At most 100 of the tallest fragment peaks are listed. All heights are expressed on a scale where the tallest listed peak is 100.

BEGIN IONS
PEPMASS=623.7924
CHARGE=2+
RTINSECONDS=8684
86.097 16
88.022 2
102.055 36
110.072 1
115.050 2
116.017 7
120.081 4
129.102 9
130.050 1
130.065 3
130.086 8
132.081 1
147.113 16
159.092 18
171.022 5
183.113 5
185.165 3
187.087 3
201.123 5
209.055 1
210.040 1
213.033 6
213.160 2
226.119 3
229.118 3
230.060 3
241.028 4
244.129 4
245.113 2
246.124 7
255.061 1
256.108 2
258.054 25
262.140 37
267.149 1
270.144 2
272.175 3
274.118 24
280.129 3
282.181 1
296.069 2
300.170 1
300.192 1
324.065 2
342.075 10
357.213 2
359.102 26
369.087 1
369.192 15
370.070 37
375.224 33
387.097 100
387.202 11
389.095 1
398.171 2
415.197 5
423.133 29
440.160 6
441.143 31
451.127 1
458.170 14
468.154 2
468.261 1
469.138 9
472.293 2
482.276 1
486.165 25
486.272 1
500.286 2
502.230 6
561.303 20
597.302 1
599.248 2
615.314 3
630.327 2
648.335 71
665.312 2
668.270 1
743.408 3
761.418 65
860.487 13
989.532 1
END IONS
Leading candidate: C(+39.99)NEVISWLDK
Posterior probability: 0.75
Precursor neutral mass: 1245.570 Da
Fragment annotation:
Imm-L/I	86.097
Imm-E	102.055
a1	116.017
y1-H2O	129.102
y1-NH3	130.086
y1	147.113
Imm-W	159.092
internal IS-H2O	183.113
internal VI-CO	185.165
internal IS	201.123
internal VI	213.160
internal EV	229.118
a2	230.060
b2-NH3	241.028
y2-H2O	244.129
y2-NH3	245.113
internal SW-CO	246.124
internal SW-H2O	256.108
b2	258.054
y2	262.140
internal WL-CO	272.175
internal SW	274.118
internal VIS-H2O	282.181
internal WL	300.170
internal VIS	300.192
y3-H2O	357.213
a3	359.102
b3-H2O	369.087
internal ISW-H2O	369.192
b3-NH3	370.070
y3	375.224
b3	387.097
internal ISW	387.202
internal WLD	415.197
a4	458.170
b4-H2O	468.154
b4-NH3	469.138
b4	486.165
internal VISW	486.272
internal ISWL	500.286
internal SWLD	502.230
y4	561.303
b5	599.248
y5-H2O	630.327
y5	648.335
b6-H2O	668.270
y6-H2O	743.408
y6	761.418
y7	860.487
y8	989.532

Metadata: The sample originates from Dicentrarchus labrax. The sample: material: liver; time: 85 days of feeding. Digestion enzyme: trypsin. Which instrument? Q Exactive.